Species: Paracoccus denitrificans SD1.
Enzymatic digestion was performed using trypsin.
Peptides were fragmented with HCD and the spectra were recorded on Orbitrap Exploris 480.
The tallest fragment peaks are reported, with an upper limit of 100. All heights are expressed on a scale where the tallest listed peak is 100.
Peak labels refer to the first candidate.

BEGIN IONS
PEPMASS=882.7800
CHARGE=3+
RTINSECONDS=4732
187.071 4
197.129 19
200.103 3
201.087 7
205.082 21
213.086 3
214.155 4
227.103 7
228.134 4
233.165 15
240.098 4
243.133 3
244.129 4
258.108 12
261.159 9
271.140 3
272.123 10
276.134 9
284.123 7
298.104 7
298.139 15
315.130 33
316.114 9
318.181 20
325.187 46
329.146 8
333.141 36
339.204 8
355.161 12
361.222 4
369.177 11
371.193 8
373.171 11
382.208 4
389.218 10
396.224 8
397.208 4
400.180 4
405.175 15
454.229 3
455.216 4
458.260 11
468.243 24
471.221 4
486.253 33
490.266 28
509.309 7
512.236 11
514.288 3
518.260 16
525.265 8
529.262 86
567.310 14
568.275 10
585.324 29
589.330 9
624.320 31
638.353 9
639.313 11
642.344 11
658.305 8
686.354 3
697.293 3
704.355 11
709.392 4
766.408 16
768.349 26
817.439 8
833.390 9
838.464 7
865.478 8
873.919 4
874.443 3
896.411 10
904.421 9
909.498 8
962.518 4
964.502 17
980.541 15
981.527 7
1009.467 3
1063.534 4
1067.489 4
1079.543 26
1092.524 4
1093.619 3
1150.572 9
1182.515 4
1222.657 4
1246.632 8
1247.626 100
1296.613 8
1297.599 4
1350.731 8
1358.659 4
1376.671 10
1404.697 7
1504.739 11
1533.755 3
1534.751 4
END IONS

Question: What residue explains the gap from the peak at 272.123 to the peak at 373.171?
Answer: The gap comes to 101.048. The residue that fits is threonine (T), residue mass 101.048.

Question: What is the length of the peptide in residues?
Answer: 27 amino acid residues.

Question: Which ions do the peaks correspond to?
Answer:
205.082	y2
333.141	y3
529.262	y5
658.305	y6
1296.613	y13
272.123	b3
373.171	b4
486.253	b5
585.324	b6
642.344	b7
838.464	b9
909.498	b10
980.541	b11
1093.619	b12
1222.657	b13
1350.731	b14
187.071	y2-H2O
315.130	y3-H2O
316.114	y3-NH3
512.236	y5-NH3
1182.515	y12-NH3
355.161	b4-H2O
468.243	b5-H2O
567.310	b6-H2O
962.518	b11-H2O
244.129	a3
458.260	a5
271.140	AAQ internal
298.139	PAE internal
325.187	PVQ internal
329.146	QAE internal
339.204	PVAA internal
369.177	PAEA internal
371.193	IEQ internal
382.208	PVQG internal
397.208	AEPV internal
400.180	EAAQ internal
454.229	EPVQ internal
568.275	PAEAAQ internal

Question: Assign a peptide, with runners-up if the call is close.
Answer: AAETLVGPVAAIEQPAEAAQAEPVQGE
Estimated confidence: 99%

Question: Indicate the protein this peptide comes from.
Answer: NADH-quinone oxidoreductase subunit N (nuoN, A1B479), residues 473 to 499.

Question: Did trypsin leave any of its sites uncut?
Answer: It has none.

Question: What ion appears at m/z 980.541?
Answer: The peak at m/z 980.541 comes from b11, that is, the first 11 residues (AAETLVGPVAA), charge 1+.

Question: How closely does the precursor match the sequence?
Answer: A theoretical m/z of 882.7801 puts the error at -0.1 ppm.